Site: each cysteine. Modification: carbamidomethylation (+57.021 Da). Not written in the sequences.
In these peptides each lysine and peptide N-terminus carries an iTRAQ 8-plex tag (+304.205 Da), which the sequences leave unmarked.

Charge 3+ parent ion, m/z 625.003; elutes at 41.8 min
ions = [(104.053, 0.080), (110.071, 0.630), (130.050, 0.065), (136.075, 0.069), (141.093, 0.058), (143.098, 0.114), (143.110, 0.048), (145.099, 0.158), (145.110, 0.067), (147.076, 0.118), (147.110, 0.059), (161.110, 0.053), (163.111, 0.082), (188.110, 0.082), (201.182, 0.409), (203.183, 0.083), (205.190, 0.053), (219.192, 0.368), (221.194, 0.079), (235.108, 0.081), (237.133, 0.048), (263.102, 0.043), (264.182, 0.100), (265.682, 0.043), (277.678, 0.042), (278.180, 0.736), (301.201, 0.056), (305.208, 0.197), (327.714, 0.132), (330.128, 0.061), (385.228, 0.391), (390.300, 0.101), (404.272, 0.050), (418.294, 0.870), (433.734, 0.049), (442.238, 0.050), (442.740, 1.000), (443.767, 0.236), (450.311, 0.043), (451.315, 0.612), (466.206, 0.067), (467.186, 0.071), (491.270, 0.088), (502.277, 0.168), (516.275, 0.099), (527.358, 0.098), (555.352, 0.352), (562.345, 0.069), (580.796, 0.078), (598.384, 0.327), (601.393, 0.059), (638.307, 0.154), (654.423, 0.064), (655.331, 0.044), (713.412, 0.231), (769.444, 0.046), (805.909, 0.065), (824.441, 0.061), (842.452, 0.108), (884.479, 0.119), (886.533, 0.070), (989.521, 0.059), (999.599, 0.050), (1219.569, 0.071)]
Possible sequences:
1. LHVDDFEDFK - 99%
Chemical formula: C72[13C]14H129N19[15N]2O25 | Explained intensity: 65% | Cleavages seen: 9 of 9 | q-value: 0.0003 | Protein: Laminin subunit alpha (C7M84_002668, A0A423TQC0) | Organism: Penaeus vannamei | Residues whose order the peaks leave open: none
Peak assignments: 110.071 (Imm-H); 235.108 (int(DF-CO)); 237.133 (int(HV)); 263.102 (int(DF)); 278.180 (b_2++); 327.714 (b_3++); 330.128 (int(VDD)); 385.228 (b_4++); 390.300 (a_1); 418.294 (b_1); 433.734 (b_5-H2O++); 442.740 (b_5++); 451.315 (y_1); 467.186 (int(HVDD)); 516.275 (b_6++); 527.358 (a_2); 555.352 (b_2); 580.796 (b_7++); 598.384 (y_2); 638.307 (b_8++); 654.423 (b_3); 713.412 (y_3); 769.444 (b_4); 824.441 (y_4-H2O); 842.452 (y_4); 884.479 (b_5); 989.521 (y_5); 1219.569 (y_7)

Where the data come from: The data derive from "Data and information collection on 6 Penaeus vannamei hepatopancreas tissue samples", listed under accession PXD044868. This sample is of Penaeus vannamei origin. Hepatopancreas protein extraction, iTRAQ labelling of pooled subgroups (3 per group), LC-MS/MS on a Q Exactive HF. Digested with trypsin. The measurements were made on Q Exactive HF.